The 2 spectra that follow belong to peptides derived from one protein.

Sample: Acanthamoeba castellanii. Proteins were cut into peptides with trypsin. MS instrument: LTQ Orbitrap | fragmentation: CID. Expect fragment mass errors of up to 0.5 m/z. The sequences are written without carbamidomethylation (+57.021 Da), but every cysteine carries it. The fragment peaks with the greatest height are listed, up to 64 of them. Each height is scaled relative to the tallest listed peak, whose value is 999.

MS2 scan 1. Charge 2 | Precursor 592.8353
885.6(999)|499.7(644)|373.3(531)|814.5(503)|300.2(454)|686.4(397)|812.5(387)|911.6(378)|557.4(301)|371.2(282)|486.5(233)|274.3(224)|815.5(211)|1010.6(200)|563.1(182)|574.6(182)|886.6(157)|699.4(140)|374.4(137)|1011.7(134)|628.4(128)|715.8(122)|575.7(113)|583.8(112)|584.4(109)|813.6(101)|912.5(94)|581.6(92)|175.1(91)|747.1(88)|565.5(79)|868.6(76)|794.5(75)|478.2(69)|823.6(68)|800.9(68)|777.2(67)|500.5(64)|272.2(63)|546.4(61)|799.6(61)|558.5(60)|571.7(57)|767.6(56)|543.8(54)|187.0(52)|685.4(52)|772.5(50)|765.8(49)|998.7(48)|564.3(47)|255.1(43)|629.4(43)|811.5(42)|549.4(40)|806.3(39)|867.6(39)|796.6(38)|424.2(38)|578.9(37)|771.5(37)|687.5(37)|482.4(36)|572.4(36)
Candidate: DAIAQEALVVR
Match probability: 99%
Fragment matches: {"y1": 175.1, "b2": 187.0, "a3": 272.2, "y2": 274.3, "b3": 300.2, "b4": 371.2, "y3": 373.3, "y3 isotope": 374.4, "b5-NH3": 482.4, "y4": 486.5, "y9 2+": 499.7, "y5": 557.4, "y5 isotope": 558.5, "p-H2O 2+": 583.8, "b6": 628.4, "b6 isotope": 629.4, "y6": 686.4, "y6 isotope": 687.5, "b7": 699.4, "b8-H2O": 794.5, "y7-H2O": 796.6, "b8": 812.5, "b8 isotope": 813.6, "y7": 814.5, "y7 isotope": 815.5, "y8-H2O": 867.6, "y8-NH3": 868.6, "y8": 885.6, "y8 isotope": 886.6, "b9": 911.6, "b9 isotope": 912.5, "y9": 998.7, "b10": 1010.6, "b10 isotope": 1011.7}

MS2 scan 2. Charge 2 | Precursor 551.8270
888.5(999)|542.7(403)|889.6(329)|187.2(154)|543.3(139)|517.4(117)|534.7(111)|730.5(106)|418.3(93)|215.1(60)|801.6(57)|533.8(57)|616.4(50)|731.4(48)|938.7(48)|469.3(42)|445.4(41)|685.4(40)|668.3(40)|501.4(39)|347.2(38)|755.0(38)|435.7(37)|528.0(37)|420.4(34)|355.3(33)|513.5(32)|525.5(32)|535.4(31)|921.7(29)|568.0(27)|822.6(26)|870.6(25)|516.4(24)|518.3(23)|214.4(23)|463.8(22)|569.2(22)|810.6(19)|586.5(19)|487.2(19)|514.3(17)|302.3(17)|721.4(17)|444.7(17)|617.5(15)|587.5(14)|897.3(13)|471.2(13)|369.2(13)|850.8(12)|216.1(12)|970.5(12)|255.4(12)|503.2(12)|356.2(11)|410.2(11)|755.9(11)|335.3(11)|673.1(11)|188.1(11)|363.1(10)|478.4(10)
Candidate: TLSANVVATVK
Match probability: 99%
Fragment matches: {"a2": 187.2, "b2": 215.1, "y3": 347.2, "b4-H2O": 355.3, "b4-H2O isotope": 356.2, "y4": 418.3, "b5-H2O": 469.3, "y10 2+": 501.4, "y5": 517.4, "y5 isotope": 518.3, "p-H2O 2+": 542.7, "y6": 616.4, "y6 isotope": 617.5, "b7-NH3": 668.3, "b7": 685.4, "y7": 730.5, "y7 isotope": 731.4, "y8": 801.6, "y9-H2O": 870.6, "y9": 888.5, "y9 isotope": 889.6, "b10-H2O": 938.7}

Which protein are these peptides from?
Vinculin (ACA1_232820, L8H0Z3).